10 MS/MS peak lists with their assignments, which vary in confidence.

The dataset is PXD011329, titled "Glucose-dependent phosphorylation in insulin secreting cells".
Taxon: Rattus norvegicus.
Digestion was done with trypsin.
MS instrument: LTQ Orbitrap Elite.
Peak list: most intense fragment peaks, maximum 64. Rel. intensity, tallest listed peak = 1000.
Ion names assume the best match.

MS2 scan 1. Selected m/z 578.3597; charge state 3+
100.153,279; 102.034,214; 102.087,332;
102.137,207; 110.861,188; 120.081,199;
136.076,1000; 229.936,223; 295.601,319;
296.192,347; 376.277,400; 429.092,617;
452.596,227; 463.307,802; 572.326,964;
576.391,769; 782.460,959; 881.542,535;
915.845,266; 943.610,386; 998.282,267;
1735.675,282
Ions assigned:
Imm-Y	136.076
y1	376.277
y2	463.307
b3	572.326
y3	576.391
b5	782.460
b6	881.542
Top hit: [TMT6plex]-NLDPLVYLLSK[TMT6plex], probability 0.95
Theoretical neutral mass: 1732.0541 Da; Explained intensity: 55%

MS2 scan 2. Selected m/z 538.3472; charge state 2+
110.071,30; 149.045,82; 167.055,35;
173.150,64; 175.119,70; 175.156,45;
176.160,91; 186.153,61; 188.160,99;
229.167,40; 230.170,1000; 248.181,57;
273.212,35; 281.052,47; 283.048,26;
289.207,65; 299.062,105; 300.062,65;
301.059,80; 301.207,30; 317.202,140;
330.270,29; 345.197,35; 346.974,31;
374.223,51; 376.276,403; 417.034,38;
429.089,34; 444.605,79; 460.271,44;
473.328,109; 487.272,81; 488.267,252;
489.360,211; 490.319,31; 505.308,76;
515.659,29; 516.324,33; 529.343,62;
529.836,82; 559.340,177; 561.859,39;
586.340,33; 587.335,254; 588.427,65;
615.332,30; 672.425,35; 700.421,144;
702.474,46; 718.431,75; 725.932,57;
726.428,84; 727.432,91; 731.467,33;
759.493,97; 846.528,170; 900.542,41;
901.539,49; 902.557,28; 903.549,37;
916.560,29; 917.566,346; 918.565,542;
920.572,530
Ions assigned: -
Top hit: unknown

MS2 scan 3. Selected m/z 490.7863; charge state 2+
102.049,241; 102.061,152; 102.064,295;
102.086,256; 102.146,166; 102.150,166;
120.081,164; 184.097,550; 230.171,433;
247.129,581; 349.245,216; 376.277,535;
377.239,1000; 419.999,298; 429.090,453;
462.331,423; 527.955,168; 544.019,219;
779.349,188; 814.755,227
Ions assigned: -
Top hit: not identified

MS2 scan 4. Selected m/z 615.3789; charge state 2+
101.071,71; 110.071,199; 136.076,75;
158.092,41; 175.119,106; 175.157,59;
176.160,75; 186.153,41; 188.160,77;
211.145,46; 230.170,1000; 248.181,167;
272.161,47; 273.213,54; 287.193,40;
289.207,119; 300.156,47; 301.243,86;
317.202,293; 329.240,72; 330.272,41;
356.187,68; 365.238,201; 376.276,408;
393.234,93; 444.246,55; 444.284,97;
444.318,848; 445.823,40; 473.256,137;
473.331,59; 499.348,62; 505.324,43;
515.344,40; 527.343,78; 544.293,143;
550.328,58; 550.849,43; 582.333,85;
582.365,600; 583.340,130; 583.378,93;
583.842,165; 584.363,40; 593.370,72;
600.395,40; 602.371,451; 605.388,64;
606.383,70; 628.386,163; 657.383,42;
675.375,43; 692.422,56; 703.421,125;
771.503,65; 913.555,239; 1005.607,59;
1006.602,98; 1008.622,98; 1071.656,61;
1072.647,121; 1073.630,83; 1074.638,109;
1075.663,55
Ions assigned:
cleaved tag	230.170
a1	289.207
b1	317.202
y1	376.276
a3	499.348
y2	505.324
b3	527.343
y3-H2O	584.363
a4	600.395
y3	602.371
b4	628.386
y4	703.421
y6	913.555
Top hit: [TMT6plex]-SPLTPEK[TMT6plex], probability 0.60; else something unlisted, probability 0.40

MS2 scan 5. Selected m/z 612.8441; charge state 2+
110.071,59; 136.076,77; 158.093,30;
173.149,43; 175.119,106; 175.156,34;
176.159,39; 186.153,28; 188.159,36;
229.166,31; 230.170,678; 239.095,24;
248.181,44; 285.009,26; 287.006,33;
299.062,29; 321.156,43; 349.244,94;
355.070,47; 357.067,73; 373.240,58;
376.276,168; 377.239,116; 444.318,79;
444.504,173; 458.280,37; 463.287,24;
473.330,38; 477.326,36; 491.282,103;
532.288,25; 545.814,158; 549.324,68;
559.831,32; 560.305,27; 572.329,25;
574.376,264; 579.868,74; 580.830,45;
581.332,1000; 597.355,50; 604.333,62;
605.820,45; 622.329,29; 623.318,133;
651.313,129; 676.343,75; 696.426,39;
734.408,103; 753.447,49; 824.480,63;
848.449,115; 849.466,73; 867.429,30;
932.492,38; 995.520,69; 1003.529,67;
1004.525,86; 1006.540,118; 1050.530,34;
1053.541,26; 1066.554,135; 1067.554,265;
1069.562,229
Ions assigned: -
Top hit: unidentified

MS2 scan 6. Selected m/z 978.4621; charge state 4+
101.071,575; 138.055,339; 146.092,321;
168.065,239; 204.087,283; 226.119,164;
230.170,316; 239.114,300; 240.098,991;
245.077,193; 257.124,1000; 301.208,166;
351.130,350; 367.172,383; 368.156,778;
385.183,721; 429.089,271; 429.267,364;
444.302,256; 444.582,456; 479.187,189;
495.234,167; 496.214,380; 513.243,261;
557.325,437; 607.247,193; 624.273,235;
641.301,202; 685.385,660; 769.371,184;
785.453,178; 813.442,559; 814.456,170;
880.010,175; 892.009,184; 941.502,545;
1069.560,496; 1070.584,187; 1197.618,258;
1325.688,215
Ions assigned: -
Top hit: not identified

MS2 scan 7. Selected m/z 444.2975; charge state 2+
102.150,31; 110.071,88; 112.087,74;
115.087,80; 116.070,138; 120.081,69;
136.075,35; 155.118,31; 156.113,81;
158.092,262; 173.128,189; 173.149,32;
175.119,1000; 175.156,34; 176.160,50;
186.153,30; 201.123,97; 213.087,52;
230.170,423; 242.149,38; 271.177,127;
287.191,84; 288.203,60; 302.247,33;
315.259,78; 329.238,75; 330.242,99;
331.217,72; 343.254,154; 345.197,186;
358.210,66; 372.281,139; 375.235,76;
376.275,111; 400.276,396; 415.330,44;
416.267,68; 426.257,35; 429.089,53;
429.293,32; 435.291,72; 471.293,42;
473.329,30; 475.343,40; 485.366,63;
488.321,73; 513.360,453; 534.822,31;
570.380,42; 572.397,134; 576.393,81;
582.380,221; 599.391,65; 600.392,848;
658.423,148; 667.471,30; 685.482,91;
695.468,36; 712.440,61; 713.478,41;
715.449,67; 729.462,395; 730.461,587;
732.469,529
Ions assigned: -
Top hit: no confident match

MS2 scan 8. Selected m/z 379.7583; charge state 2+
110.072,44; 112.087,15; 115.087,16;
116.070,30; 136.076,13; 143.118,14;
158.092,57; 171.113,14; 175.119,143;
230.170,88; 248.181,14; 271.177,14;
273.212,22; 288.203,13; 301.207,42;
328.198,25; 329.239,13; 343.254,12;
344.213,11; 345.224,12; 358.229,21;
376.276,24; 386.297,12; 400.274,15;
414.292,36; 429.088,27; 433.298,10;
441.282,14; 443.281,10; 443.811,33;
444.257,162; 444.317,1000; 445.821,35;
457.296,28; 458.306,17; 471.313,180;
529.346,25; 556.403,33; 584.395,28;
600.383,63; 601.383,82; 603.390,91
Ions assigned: -
Top hit: no peptide assigned

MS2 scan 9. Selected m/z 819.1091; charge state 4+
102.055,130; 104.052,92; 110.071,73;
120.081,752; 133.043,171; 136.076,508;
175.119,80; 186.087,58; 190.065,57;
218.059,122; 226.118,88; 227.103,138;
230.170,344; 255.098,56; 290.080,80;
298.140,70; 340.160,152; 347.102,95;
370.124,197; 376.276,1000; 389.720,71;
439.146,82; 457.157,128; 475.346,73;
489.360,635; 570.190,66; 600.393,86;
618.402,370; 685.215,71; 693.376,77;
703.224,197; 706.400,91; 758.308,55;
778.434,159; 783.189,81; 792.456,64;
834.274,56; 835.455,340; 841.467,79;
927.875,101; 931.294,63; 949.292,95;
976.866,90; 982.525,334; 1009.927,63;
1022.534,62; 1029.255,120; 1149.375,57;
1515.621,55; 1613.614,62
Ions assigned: -
Top hit: unknown

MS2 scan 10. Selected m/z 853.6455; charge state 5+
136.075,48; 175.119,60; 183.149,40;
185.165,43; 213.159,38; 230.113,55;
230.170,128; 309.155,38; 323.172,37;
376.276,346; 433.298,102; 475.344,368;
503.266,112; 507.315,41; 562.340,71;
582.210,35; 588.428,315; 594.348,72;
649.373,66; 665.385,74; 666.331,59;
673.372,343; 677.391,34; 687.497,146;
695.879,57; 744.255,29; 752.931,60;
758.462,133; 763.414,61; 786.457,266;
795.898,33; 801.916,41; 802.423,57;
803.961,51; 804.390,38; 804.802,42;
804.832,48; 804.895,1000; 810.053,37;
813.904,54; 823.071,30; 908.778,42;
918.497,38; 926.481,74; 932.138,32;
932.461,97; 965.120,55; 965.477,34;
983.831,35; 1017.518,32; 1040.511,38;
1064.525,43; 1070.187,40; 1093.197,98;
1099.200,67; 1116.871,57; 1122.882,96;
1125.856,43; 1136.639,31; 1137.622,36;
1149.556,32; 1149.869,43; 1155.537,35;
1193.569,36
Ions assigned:
Imm-Y	136.075
int(ASA)	230.113
cleaved tag	230.170
y1	376.276
y2	475.344
b3	503.266
y3	588.428
b4	666.331
y4	687.497
y14++	786.457
b19+++	965.120
b26+++	1155.537
Top hit: [TMT6plex]-DSAYFS[Phospho]DNDSEPDK[TMT6plex]K[TMT6plex]PEEAPGTSASALVLVK[TMT6plex], probability 0.35; else [TMT6plex]-DSAYFSDNDSEPDK[TMT6plex]K[TMT6plex]PEEAPGTSAS[Phospho]ALVLVK[TMT6plex], probability 0.20; else [TMT6plex]-DSAYFSDNDSEPDK[TMT6plex]K[TMT6plex]PEEAPGTS[Phospho]ASALVLVK[TMT6plex], probability 0.15; else [TMT6plex]-DSAYFSDNDS[Phospho]EPDK[TMT6plex]K[TMT6plex]PEEAPGTSASALVLVK[TMT6plex], probability 0.15; else something unlisted, probability 0.15
The peaks do not settle the modification site.